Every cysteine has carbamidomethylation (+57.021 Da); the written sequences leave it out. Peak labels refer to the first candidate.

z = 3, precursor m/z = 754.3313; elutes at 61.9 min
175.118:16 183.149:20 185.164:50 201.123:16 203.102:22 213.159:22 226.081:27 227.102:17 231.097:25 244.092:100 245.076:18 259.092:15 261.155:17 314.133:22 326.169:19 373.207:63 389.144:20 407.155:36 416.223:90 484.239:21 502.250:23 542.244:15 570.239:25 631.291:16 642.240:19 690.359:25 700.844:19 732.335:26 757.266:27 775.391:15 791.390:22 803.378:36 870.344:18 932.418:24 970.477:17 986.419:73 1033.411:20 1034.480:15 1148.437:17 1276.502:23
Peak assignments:
373.21 → y3+
502.25 → y4+
631.29 → y5+
732.34 → y6+
803.38 → y7+
932.42 → y8+
231.10 → b2+
484.24 → y4-H2O+
986.42 → y9-NH3+
314.13 → b3-H2O+
542.24 → b5-H2O+
203.10 → a2+
326.17 → int(PID)
570.24 → int(PIDED)
Rank 1: TETVEEPIDEDAEATEEPEK
Probability: 0.90
Elemental formula: C93H145N21O44 | Theoretical neutral mass: 2259.9754 Da | Share of listed intensity explained: 37% | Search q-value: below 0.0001 | Neutral mass: 2259.972 Da | Stretches of unproven order: T1-E2, T3-A12, P18-K20

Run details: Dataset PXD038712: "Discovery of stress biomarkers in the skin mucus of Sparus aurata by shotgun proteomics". Material from Sparus aurata was analysed. Digestion was done with trypsin. Instrument | Q Exactive.